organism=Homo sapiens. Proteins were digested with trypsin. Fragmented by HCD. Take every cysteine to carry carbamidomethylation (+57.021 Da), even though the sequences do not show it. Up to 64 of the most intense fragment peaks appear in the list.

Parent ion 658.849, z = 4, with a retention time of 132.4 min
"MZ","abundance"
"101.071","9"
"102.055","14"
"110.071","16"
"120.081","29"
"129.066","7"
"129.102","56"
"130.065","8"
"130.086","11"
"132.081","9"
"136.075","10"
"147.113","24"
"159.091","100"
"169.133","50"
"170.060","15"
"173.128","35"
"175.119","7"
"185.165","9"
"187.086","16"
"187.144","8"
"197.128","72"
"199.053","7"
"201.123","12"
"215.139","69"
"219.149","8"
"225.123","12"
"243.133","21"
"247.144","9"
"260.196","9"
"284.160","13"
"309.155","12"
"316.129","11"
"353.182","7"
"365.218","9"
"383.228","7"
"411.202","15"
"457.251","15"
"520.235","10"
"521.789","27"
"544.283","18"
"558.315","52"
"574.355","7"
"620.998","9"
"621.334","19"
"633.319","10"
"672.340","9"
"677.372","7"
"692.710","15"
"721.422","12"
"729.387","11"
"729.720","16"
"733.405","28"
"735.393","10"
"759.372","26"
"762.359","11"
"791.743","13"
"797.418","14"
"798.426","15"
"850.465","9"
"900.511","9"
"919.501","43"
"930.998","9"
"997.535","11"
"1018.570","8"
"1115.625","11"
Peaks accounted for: 147.113 = y1 | 260.196 = y2 | 574.355 = y5 | 721.422 = y6 | 850.465 = y7 | 284.160 = y7+++ | 997.535 = y8 | 677.372 = y11++ | 930.998 = y15++ | 620.998 = y15+++ | 735.393 = y18+++ | 797.418 = y19+++ | 243.133 = b2 | 129.102 = y1-H2O | 130.086 = y1-NH3 | 225.123 = b2-H2O | 411.202 = b3-H2O | 102.055 = a1 | 215.139 = a2 | 520.235 = int. DKFE | 101.071 = immonium Q | 110.071 = immonium H | 120.081 = immonium F | 159.091 = immonium W | 621.334 = y15+++ isotope
Hits:
1. ELWETLHQLEIDKFEFGEKLK 0.99
Formula: C123H186N28O36
Intensity explained: 44%
Source protein: Troponin T, fast skeletal muscle (TNNT3, P45378)
Position in protein: 213-233
Organism: Homo sapiens
Neutral mass: 2631.367 Da
Order taken from the database: E1-L2, E4-L6, H7-E10, I11-K13, G17-K19